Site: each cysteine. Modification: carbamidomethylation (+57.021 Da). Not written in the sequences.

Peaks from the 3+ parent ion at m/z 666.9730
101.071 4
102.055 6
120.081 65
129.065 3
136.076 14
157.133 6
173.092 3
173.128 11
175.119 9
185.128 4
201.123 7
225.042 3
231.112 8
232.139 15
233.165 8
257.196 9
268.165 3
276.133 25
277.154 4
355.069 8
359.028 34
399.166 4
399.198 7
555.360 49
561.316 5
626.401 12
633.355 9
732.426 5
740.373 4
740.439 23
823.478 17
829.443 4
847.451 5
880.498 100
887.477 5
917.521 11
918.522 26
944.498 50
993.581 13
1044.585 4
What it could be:
1) AESMANQYEQDVTNSIAK (possible, 60%)
2) anything else (possible, 40%)
Observed mass: 1997.897 Da
Fragment ions:
633.36,y6
732.43,y7 +V
847.45,y8 +D
201.12,y2-NH3
829.44,y8-H2O
173.09,a2
101.07,Q immonium
102.06,E immonium
136.08,Y immonium
Another precursor seems to contribute: GAFIGM(ox)NAPLIGR [z=2] - b2 129.07, y1 175.12, y2 232.14, b3 276.13, y5 555.36, y6 626.40, y7 740.44, y8 887.48, y9 944.50

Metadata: The sample analysed here came from Schistosoma mansoni. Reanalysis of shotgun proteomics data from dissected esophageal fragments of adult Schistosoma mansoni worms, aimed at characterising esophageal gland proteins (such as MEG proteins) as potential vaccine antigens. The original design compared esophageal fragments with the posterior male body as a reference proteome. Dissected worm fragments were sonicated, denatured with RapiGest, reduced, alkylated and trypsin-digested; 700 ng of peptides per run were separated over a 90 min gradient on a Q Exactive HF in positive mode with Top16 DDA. Enzyme: trypsin. What were the spectra measured on? Q Exactive HF.